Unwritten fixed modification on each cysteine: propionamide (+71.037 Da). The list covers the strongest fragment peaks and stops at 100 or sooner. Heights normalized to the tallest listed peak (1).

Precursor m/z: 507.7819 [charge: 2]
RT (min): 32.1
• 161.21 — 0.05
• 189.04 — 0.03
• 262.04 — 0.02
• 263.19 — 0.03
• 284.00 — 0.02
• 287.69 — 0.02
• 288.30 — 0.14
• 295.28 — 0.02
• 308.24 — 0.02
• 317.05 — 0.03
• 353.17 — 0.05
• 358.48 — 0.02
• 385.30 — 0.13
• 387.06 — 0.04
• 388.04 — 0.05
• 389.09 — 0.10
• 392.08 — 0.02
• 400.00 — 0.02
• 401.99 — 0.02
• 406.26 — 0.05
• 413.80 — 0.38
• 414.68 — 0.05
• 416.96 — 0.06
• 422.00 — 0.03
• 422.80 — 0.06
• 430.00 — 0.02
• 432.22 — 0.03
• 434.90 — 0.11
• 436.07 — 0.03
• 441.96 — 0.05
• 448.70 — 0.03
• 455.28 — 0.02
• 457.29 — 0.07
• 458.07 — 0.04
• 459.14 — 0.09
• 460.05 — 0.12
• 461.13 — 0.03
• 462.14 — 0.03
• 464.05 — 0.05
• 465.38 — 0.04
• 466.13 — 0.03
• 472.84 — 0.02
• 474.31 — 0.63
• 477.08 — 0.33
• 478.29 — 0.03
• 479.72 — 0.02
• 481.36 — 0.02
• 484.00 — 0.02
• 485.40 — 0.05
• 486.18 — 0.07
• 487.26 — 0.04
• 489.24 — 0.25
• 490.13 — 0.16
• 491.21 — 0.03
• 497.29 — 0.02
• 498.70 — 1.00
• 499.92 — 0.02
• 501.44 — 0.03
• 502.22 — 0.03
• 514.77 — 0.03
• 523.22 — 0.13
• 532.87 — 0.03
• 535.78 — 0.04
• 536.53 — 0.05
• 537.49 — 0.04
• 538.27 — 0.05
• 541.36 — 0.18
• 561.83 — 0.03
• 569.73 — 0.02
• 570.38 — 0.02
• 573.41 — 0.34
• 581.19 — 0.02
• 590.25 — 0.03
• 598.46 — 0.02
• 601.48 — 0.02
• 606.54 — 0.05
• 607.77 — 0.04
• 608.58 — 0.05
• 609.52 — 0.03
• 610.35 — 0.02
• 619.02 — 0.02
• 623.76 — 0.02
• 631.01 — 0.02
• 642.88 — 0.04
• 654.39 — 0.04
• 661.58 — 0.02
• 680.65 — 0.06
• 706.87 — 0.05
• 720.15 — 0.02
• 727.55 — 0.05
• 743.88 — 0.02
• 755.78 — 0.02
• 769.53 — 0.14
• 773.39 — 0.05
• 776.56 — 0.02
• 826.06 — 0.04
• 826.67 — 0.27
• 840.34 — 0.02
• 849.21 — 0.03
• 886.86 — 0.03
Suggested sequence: TSGPVVGELR (prob. 0.99)
Modified residues: none | Molecular formula: C43H75N13O15 | Calculated mass: 1013.5506 Da | Error: -1.3 ppm | Bonds covered: 5 of 9 | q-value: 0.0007 | Source protein: FAD-dependent oxidoreductase (CPZ25_007860, A0A4P9C973) | Taxon: Eubacterium maltosivorans | Residues whose order the peaks leave open: T1-S2, P4-V5, G7-E8, L9-R10
Annotation: y2 +LR at 288.30, y4 +GE at 474.31, y5 +V at 573.41, y7 +PV at 769.53, y7^2 at 385.30, y8 +G at 826.67, y8^2 at 413.80, b6 at 541.36, b6-H2O at 523.22, a2 at 161.21, precursor-H2O^2 at 498.70

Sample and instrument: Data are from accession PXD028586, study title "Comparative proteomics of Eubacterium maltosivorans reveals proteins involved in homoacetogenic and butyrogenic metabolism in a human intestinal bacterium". Derived from Eubacterium maltosivorans. Eubacterium maltosivorans, a human intestinal acetogen, was grown on lactate plus acetate, on H2/CO2, or on glucose to find proteins involved in lactate use and in the Wood-Ljungdahl pathway. Cell proteomes from each growth condition (three biological replicates each) were compared. Recorded for this sample: material: cells; time: late exponential phase. Peptides were generated by digestion with trypsin. The measurements used LTQ Orbitrap as the mass spectrometer and CID for fragmentation. The fragment scans are low resolution (about ±0.5 m/z).